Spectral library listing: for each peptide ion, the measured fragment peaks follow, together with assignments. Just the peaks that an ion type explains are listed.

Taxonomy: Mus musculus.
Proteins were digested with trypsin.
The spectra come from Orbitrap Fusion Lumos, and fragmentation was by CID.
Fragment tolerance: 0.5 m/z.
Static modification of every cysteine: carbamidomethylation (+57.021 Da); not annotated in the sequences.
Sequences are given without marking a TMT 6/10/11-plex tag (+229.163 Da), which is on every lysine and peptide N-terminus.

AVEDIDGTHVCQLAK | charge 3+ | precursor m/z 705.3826
```text
376.2: 24.4 y(1)
447.3: 38.0 y(2)
542.9: 30.8 y(7)^2
560.3: 26.7 y(3)
575.2: 28.5 b(9)-H2O^2
584.3: 100.0 b(9)^2
621.7: 64.9 y(9)^2
633.9: 48.2 b(10)^2
644.4: 27.6 b(4)
688.4: 28.1 y(4)
777.9: 44.8 b(12)^2
834.5: 41.7 b(13)^2
848.5: 83.9 y(5)
849.4: 24.0 y(5) M+1
872.4: 51.0 b(6)
947.5: 32.3 y(6)
1030.5: 30.6 b(8)
```
Est. probability: 0.99

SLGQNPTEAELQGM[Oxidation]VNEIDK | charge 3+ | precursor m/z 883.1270
```text
376.3: 29.4 y(1)
491.3: 66.3 y(2)
564.3: 27.7 b(9)^2
604.4: 31.9 y(3)
615.3: 12.0 b(4)
628.8: 30.0 b(10)^2
639.9: 15.1 y(9)^2
685.4: 21.2 b(11)^2
696.6: 17.1 y(10)^2
729.4: 44.8 b(5)
733.4: 19.7 y(4)
769.1: 13.1 b(13)-H2O^2
777.8: 74.9 b(13)^2
847.5: 89.1 y(5)
848.4: 15.6 y(5) M+1
901.1: 15.9 b(15)^2
946.5: 39.4 y(6)
958.2: 13.3 b(16)^2
1013.7: 13.0 b(17)-H2O^2
1022.6: 100.0 b(17)^2
1056.5: 64.8 b(8)
1057.5: 16.6 b(8) M+1
1079.1: 45.2 b(18)^2
1093.6: 15.2 y(7)
1127.6: 31.4 b(9)
1150.5: 75.7 y(8)
1151.6: 24.1 y(8) M+1
1256.6: 38.6 b(10)
1257.6: 12.7 b(10) M+1
1278.6: 25.7 y(9)
1369.7: 36.7 b(11)
1370.6: 12.5 b(11) M+1
1497.7: 44.8 b(12)
1498.7: 17.1 b(12) M+1
```
Est. probability: 0.99